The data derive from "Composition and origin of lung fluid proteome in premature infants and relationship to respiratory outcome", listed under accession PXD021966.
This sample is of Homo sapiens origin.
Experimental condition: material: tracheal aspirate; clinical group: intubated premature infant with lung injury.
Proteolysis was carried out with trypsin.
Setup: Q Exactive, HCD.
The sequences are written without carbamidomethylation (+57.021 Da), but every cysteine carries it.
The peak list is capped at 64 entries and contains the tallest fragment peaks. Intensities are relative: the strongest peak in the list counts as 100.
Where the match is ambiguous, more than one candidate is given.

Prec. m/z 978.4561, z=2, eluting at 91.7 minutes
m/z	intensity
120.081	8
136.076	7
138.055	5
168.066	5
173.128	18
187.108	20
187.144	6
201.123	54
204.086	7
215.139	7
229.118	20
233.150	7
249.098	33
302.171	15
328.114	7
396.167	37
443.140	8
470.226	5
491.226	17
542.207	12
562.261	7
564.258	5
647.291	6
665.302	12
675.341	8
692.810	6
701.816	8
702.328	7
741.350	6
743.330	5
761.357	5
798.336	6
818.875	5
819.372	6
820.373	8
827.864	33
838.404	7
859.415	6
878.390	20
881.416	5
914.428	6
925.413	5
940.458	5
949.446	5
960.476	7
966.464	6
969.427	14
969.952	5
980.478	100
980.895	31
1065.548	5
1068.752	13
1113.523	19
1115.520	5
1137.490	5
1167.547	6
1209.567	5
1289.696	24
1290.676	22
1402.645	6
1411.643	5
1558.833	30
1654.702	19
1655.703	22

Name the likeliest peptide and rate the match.
SLTPDDDVFQYLAHTYA, high

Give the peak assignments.
201.12 b2, 827.86 y14^2, 1655.70 y14 M+1, 878.39 y15^2, 1113.52 y9, 1654.70 y14, 173.13 a2, 491.23 y4, 302.17 b3, 969.43 p-18^2, 542.21 int PDDDV, 443.14 int PDDD, 675.34 y6, 120.08 imm(F), 328.11 int PDD, 562.26 y5, 136.08 imm(Y), 838.40 y7, 966.46 y8, 819.37 y14-17^2, 925.41 b16-17^2, 969.95 p-17^2, 949.45 y8-17, 818.88 y14-18^2

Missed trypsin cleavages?
None present.